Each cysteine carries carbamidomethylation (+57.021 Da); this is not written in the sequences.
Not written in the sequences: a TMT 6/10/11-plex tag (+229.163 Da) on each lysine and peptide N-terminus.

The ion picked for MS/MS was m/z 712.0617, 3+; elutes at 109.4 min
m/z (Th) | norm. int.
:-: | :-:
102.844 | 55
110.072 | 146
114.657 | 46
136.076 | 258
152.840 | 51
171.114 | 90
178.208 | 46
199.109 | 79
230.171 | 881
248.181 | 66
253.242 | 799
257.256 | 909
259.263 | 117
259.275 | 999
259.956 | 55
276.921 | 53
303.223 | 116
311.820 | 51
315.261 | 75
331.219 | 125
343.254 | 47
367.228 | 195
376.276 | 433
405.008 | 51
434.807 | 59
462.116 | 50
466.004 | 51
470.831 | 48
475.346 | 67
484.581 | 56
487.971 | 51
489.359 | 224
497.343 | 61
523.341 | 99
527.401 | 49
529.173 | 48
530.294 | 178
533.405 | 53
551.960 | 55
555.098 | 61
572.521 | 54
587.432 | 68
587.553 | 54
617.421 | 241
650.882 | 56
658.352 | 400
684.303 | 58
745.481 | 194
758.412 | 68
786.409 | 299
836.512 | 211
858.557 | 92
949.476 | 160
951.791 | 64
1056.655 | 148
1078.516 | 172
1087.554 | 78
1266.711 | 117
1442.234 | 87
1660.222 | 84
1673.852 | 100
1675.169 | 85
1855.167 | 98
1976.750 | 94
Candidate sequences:
1. HYQQYEPTLQQLK - 99%
Modifications: only the fixed ones
Calculated mass: 2133.1624 Da
Explained intensity: 41%
Protein's organism: Mytilus galloprovincialis
Precursor neutral mass: 2133.163 Da
Stretches of unproven order: P7-T8
Assignments: 110.072 = immonium H; 136.076 = immonium Y; 230.171 = intact tag; 367.228 = b1; 376.276 = y1; 489.359 = y2; 530.294 = b2; 617.421 = y3; 658.352 = b3; 745.481 = y4; 758.412 = a4; 786.409 = b4; 858.557 = y5; 949.476 = b5; 1056.655 = y7; 1078.516 = b6

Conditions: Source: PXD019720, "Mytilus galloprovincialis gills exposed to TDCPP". The origin of the sample is Mytilus galloprovincialis. Experimental condition: run type: fraction series; material: gills; mixed conditions: control, solvent control (acetone) and TDCPP 10 µg/L at 7 and 28 days; extract: high pH reversed-phase peptide fraction; fraction: fraction 7. Proteins were cut into peptides with trypsin. Instrument for these spectra: LTQ Orbitrap Elite.